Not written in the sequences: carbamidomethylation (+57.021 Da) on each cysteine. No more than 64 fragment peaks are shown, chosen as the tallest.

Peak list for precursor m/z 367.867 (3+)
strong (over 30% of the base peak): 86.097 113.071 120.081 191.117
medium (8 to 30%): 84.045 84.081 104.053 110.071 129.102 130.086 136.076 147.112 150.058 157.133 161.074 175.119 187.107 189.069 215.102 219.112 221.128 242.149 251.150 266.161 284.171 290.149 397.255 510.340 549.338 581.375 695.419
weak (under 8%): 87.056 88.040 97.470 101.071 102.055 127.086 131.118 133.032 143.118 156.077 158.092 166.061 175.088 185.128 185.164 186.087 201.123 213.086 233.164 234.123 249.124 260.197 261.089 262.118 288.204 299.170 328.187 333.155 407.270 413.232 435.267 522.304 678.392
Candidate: GMAFNALIHK
Match probability: 0.99
Chemical formula: C50H80N14O12S | Calculated monoisotopic mass: 1100.5801 Da | Intensity explained: 63% | Taxon: Mus musculus | Observed mass: 1100.579 Da | Peptide ends: one end was not made by the enzyme | Order not fixed by the main ion series: G1-M2, A3-F4
Peak annotations: [(84.08, "imm. K-NH3"), (86.10, "imm. L/I"), (87.06, "imm. N"), (104.05, "imm. M"), (110.07, "imm. H"), (120.08, "imm. F"), (129.10, "y1-H2O"), (130.09, "y1-NH3"), (147.11, "y1"), (157.13, "int. AL-CO"), (158.09, "int. NA-CO"), (161.07, "a2"), (185.13, "int. AL"), (186.09, "int. NA"), (189.07, "b2"), (191.12, "int. AF-CO"), (219.11, "int. AF"), (234.12, "int. FN-CO"), (251.15, "int. IH"), (262.12, "int. FN"), (266.16, "y2-H2O"), (284.17, "y2"), (299.17, "int. NAL"), (333.16, "int. AFN"), (397.26, "y3"), (413.23, "y7-NH3(2+)"), (435.27, "int. ALIH"), (510.34, "y4"), (581.38, "y5"), (678.39, "y6-NH3"), (695.42, "y6")]

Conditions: Sample: Mus musculus. Sample details: genotype: wild type. The protease here was trypsin. Fragmentation: HCD; instrument: Q Exactive Plus.